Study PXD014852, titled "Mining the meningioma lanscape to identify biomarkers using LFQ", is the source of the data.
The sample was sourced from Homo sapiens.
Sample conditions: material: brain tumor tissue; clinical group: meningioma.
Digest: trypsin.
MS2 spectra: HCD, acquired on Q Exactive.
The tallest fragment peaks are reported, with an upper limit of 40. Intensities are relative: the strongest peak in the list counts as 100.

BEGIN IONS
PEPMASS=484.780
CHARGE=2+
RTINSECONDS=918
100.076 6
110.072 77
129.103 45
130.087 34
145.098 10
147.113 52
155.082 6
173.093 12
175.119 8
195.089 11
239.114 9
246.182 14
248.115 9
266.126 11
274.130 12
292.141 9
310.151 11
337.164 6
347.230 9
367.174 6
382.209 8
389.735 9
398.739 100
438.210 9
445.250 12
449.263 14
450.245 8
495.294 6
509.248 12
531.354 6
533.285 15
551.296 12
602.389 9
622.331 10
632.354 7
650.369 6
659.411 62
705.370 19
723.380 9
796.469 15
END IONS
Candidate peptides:
1. ATHGAALTVK, firm
Modifications: none | Formula: C42H73N13O13 | Monoisotopic mass: 967.5451 Da | Cleavages seen: 9 of 9 | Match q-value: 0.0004 | Precursor neutral mass: 967.545 Da | Peptide ends: one end was not made by the enzyme | Order not fixed by the main ion series: none
Peak identities: H immonium = 110.072 | y1-H2O = 129.103 | y1-NH3 = 130.087 | a2 = 145.098 | y1 = 147.113 | b2-H2O = 155.082 | b2 = 173.093 | int HG = 195.089 | int TH = 239.114 | y2 = 246.182 | int HGA = 266.126 | b3-H2O = 292.141 | b3 = 310.151 | int HGAA = 337.164 | y3 = 347.230 | b4 = 367.174 | y8-H2O²⁺ = 389.735 | y8²⁺ = 398.739 | b5 = 438.210 | y9²⁺ = 449.263 | b6 = 509.248 | y5 = 531.354 | y6 = 602.389 | b7 = 622.331 | y7 = 659.411 | b8-H2O = 705.370 | b8 = 723.380 | y8 = 796.469